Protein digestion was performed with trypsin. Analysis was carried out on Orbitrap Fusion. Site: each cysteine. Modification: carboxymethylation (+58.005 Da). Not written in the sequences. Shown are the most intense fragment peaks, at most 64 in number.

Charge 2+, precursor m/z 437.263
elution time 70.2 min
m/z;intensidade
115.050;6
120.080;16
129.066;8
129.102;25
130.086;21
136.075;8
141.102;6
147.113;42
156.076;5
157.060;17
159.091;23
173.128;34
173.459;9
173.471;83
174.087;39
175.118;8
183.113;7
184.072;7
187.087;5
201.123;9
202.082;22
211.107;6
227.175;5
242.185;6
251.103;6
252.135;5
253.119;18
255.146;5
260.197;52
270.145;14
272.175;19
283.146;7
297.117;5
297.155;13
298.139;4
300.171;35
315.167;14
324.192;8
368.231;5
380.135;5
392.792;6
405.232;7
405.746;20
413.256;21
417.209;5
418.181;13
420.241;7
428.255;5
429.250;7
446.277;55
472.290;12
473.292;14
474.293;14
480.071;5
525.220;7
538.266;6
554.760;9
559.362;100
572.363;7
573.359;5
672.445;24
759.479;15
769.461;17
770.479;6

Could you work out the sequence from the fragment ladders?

The precursor sits at m/z 437.263 with charge 2+, so the neutral mass is 872.511 Da.

y ions read from the C-terminal end; the starting point is water plus a proton (19.018):
y1 147.113: +128.095 = K
y2 260.197: +113.084 = L/I
y3 446.277: +186.080 = W
y4 559.362: +113.085 = L/I
y5 672.445: +113.083 = L/I
y6 759.479: +87.034 = S
What remains between the final y ion and the whole peptide (MH+)? 114.04 = N

The b ions, taken from the N-terminus, build up from a proton (1.007):
b2 202.082: +201.075 = a gap consistent with N + S
b3 315.167: +113.085 = L/I
b4 428.255: +113.088 = L/I
Delta mass, final b ion to full peptide (MH+ minus water): 427.25 = residues not identified by this step

This spectrum was matched to NSILWIK, which has a computed mass of 872.512 Da. Note that the steps do not separate L from I.

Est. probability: 99%
Fragment matches:
* 129.102 = y1-H2O
* 130.086 = y1-NH3
* 147.113 = y1
* 159.091 = imm(W)
* 173.128 = internal-SI-CO
* 174.087 = a2
* 183.113 = internal-SI-H2O
* 184.072 = b2-H2O
* 201.123 = internal-SI
* 202.082 = b2
* 227.175 = internal-IL
* 242.185 = y2-H2O
* 260.197 = y2
* 272.175 = internal-LW-CO
* 297.155 = b3-H2O
* 298.139 = b3-NH3
* 300.171 = internal-LW
* 315.167 = b3
* 413.256 = internal-ILW
* 428.255 = b4
* 429.250 = y3-NH3
* 446.277 = y3
* 559.362 = y4
* 672.445 = y5
* 759.479 = y6